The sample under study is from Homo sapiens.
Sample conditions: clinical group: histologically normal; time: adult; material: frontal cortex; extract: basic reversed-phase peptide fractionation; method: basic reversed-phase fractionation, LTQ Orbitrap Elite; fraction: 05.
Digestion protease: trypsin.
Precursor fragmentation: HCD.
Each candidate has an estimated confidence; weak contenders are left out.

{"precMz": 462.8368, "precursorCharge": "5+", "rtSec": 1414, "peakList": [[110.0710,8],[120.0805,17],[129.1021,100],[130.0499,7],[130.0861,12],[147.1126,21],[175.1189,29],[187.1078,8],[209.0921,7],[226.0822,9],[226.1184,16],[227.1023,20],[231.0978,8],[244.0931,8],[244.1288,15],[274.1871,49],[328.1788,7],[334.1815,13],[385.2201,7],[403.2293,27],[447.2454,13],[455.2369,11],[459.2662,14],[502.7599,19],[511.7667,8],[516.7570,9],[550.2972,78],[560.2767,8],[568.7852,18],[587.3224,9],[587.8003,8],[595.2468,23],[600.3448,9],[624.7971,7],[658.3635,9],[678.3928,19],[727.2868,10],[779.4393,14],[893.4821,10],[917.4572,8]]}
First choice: KDVKDKETTENENTKFEVR
Assignment confidence: high
Modified residues: none; Chemical formula: C97H160N28O37; Species: Homo sapiens; Residues the ladder does not order: K1-D2, V3-E10
Peak annotations: [(175.1189, "y_1 +R"), (274.1871, "y_2 +V"), (403.2293, "y_3 +E"), (550.2972, "y_4 +F"), (678.3928, "y_5 +K"), (779.4393, "y_6 +T"), (893.4821, "y_7 +N"), (447.2454, "y_7^2"), (511.7667, "y_8^2 +E"), (568.7852, "y_9^2 +N"), (244.1288, "b_2 +KD"), (587.8003, "b_10^2"), (385.2201, "y_3-H2O"), (502.7599, "y_8-H2O^2"), (560.2767, "y_9-NH3^2"), (624.7971, "y_10-NH3^2"), (226.1184, "b_2-H2O"), (227.1023, "b_2-NH3"), (226.0822, "internal EN-H2O"), (231.0978, "internal ET"), (244.0931, "internal EN"), (120.0805, "F immonium")]